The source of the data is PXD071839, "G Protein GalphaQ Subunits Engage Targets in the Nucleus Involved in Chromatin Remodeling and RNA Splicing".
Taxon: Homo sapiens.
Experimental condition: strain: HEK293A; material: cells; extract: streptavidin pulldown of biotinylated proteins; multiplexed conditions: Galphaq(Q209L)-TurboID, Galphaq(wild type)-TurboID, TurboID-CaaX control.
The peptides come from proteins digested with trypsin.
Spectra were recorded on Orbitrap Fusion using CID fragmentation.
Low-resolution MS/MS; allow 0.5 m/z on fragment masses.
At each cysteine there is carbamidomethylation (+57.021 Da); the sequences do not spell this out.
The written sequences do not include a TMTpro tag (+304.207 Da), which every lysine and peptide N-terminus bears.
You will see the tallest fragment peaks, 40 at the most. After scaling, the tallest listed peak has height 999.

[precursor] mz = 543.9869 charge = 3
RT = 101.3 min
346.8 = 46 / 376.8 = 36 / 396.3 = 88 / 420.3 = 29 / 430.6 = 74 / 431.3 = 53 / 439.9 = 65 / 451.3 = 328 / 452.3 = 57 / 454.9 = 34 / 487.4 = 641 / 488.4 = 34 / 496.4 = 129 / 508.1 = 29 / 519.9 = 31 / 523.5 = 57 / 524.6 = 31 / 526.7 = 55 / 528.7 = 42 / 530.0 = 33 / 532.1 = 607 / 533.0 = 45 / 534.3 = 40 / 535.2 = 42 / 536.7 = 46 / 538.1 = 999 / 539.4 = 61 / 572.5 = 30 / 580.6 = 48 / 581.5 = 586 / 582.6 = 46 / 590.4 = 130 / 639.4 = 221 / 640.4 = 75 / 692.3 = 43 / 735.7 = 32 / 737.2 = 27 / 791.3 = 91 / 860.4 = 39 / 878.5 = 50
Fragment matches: y_1+ +K = 451.3, y_3+ +TS = 639.4, y_4++ +L = 376.8, y_5++ +S = 420.3, b_3+ +QMQ = 692.3, b_4+ +V = 791.3, b_4++ = 396.3, b_5+ +S = 878.5, b_6++ +L = 496.4, b_5-H2O+ = 860.4, b_6-H2O++ = 487.4, b_8-H2O++ = 581.5, b_8++ or y_8-H2O++ = 590.4, y_1+ isotope = 452.3, y_3+ isotope = 640.4
Candidate sequences: {"QMQVSLTSK": "99%"}
Mods: only the fixed ones
Molecular formula: C58[13C]14H126N14[15N]4O21S
Calculated monoisotopic mass: 1628.9417 Da
Mass error: -1.7 ppm
Matched intensity: 49%
Cleavages seen: 5 of 8
Protein: Proteinase-activated receptor 2 (F2RL1, P55085)
Protein positions: 369-377
Taxon: Homo sapiens
Precursor neutral mass: 1628.939 Da